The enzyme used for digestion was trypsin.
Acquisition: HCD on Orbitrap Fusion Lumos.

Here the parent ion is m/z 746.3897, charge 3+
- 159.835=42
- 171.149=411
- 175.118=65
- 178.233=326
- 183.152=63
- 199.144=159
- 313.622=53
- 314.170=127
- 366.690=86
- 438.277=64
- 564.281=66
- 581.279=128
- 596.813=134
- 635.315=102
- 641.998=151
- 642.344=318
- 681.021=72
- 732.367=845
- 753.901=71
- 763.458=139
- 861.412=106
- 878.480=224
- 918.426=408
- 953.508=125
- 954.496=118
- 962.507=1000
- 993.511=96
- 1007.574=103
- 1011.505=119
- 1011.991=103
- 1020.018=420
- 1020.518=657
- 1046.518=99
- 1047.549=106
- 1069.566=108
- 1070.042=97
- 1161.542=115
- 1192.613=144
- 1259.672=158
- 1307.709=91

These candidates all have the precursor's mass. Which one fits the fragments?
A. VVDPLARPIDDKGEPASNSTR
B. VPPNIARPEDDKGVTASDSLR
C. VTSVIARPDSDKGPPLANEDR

Answer: A
Matched b and y ions per candidate: 15 for A, 2 for B and 2 for C.

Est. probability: 99%
Peak labels: 175.118 = y1+; 564.281 = y5+; 635.315 = y6+; 732.367 = y7+; 366.690 = y7++; 861.412 = y8+; 918.426 = y9+; 1046.518 = y10+; 1161.542 = y11+; 581.279 = y11++; 962.507 = y18++; 1020.018 = y19++; 1069.566 = y20++; 199.144 = b2+; 314.170 = b3+; 953.508 = y18-H2O++; 1011.505 = y19-NH3++; 171.149 = a2+; 1020.518 = y19++ 13C